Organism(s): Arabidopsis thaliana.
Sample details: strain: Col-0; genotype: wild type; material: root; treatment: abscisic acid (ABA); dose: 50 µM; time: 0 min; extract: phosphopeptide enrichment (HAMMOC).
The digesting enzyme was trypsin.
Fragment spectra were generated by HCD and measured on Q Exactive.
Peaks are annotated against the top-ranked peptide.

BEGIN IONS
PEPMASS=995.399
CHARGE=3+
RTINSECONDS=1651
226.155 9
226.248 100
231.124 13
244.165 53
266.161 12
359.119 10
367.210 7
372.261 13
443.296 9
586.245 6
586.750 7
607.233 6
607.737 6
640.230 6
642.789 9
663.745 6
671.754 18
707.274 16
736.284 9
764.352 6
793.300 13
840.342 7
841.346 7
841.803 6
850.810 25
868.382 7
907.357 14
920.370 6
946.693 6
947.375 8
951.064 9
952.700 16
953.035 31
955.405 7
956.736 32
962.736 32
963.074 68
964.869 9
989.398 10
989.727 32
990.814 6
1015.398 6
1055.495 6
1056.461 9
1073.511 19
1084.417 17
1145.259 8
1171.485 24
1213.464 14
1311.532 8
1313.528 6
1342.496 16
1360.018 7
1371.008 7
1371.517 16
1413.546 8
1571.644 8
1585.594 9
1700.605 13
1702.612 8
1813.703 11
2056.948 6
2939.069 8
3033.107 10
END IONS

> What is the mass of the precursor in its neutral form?
2983.175 Da, found by subtracting 1.00728 from the m/z and multiplying the difference by 3.

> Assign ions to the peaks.
| m/z | ion |
|---|---|
| 244.165 | y2 +PK |
| 372.261 | y3 +K |
| 443.296 | y4 +A |
| 868.382 | y7 +S(ph)EE |
| 955.405 | y8 +S |
| 1056.461 | y9 +T |
| 1171.485 | y10 +D |
| 586.245 | y10++ |
| 642.789 | y11++ +I |
| 1571.644 | y14 +GDD |
| 1360.018 | y24++ |
| 952.700 | y25+++ +H |
| 266.161 | b2 +KH |
| 367.210 | b3 +T |
| 840.342 | b7 |
| 1084.417 | b9 +ED |
| 1213.464 | b10 +E |
| 607.233 | b10++ |
| 1342.496 | b11 +E |
| 671.754 | b11++ |
| 1413.546 | b12 +A |
| 707.274 | b12++ |
| 1585.594 | b14 +GD |
| 793.300 | b14++ |
| 1700.605 | b15 +D |
| 850.810 | b15++ |
| 1813.703 | b16 +I |
| 907.357 | b16++ |
| 964.869 | b17++ +D |
| 1015.398 | b18++ +T |
| 1371.008 | b24++ |
| 226.155 | y2-H2O |
| 1073.511 | y10-H3PO4 |
| 841.803 | b15-H2O++ |
| 962.736 | p-H3PO4+++ |
| 989.398 | p-H2O+++ |
| 989.727 | p-NH3+++ |
| 359.119 | internal-DDQ |
| 586.750 | y10++ 13C |
| 607.737 | b10++ 13C |
| 841.346 | b7 13C |
| 953.035 | y25+++ 13C |
| 963.074 | p-H3PO4+++ 13C |
| 1371.517 | b24++ 13C |

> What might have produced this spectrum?
KHTDDQDEDEEAGDDIDTSS(ph)EEAKPK
Reliability: fairly confident
Lower-ranked matches: KHTDDQDEDEEAGDDIDTS(ph)SEEAKPK (doubtful)